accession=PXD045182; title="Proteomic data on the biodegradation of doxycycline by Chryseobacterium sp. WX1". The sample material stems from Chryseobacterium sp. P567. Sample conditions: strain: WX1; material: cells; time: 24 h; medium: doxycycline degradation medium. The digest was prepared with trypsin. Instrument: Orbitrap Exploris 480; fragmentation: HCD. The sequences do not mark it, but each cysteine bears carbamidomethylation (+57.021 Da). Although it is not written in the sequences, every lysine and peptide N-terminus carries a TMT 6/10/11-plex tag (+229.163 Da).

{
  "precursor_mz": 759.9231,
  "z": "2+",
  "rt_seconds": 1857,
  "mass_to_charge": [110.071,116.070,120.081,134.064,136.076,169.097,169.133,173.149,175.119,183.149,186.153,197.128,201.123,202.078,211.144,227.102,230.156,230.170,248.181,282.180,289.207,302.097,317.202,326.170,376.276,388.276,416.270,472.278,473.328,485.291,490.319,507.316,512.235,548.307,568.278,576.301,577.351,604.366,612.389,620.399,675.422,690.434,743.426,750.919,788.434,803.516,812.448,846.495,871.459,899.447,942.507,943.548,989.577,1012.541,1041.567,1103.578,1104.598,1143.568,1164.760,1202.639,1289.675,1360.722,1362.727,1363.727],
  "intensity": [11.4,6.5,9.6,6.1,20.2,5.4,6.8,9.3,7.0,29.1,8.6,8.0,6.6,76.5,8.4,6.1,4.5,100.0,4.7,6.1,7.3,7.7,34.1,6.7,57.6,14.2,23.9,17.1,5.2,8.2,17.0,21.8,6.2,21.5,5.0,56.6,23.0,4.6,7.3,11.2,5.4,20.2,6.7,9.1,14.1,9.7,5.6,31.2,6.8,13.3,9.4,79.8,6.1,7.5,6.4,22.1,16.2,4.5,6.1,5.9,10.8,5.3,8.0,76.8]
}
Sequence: SVCPPEIMK - 99%
Elemental formula: C61[13C]8H117N13[15N]2O18S2; Calculated mass: 1517.8352 Da; Precursor error: -2.3 ppm; Backbone bonds with an ion: 7 of 8; Cleavage: one end was not made by the enzyme
Peak annotations: {"whole tag": 230.170, "y6": 943.548, "y1": 376.276, "b3": 576.301, "b1": 317.202, "y5": 846.495, "b2": 416.270, "y7": 1103.578, "y2": 507.316, "a3": 548.307, "y6++": 472.278, "a2": 388.276, "b6": 899.447, "y3": 620.399, "parent-H2O++": 750.919, "b7": 1012.541, "a1": 289.207, "a6": 871.459, "internal-PE": 227.102, "y8": 1202.639, "internal-PPEIM": 568.278, "b8": 1143.568}